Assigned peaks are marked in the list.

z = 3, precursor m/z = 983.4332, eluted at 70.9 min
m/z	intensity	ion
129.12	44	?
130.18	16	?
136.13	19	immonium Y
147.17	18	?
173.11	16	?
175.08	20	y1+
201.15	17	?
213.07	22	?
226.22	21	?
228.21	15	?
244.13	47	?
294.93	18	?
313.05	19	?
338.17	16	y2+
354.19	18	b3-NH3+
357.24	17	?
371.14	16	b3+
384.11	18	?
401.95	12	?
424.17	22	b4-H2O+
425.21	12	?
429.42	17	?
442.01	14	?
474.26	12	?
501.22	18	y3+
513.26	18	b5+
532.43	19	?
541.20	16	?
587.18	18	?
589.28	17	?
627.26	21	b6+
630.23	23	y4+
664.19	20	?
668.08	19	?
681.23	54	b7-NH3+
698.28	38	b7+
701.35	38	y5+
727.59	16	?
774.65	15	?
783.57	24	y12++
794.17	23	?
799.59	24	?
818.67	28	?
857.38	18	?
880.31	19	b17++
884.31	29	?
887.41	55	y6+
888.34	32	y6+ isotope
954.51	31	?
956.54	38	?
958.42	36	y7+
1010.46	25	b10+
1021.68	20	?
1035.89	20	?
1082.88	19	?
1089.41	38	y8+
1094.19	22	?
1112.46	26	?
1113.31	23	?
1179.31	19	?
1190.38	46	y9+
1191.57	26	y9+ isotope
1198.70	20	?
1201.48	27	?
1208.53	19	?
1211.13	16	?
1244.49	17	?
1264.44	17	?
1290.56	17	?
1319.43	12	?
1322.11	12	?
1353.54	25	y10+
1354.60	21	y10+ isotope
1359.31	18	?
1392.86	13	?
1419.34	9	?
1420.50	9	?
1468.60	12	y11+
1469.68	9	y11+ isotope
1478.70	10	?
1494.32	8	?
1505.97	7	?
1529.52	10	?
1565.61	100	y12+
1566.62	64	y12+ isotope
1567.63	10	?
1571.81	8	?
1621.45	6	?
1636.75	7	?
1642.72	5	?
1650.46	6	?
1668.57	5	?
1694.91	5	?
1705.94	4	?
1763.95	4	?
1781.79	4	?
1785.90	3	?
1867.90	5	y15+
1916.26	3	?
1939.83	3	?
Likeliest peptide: QNQAANAPSQASSQPDYTMAWAEYYR 99%
PTMs: none
Chemical formula: C127H182N36O44S
Calculated mass: 2947.2831 Da
Share of listed intensity explained: 43%
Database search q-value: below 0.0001
From protein: Far upstream element-binding protein 3 (fubp3.L, A0A8J1LFS0)
Species: Xenopus laevis
Measured neutral mass: 2947.278 Da
Order not shown by the fragments: Q1-Q3, P8-Q10, S12-Q14

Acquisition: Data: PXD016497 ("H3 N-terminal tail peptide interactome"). Sampled organism(s): Xenopus laevis. Conditions of this sample: material: egg extract; extract: biotinylated H3.3 N-terminal tail peptide pull-down, streptavidin beads. Digestion enzyme: trypsin. Fragment spectra were generated by HCD and measured on Orbitrap Fusion. Fragment tolerance: 0.5 m/z.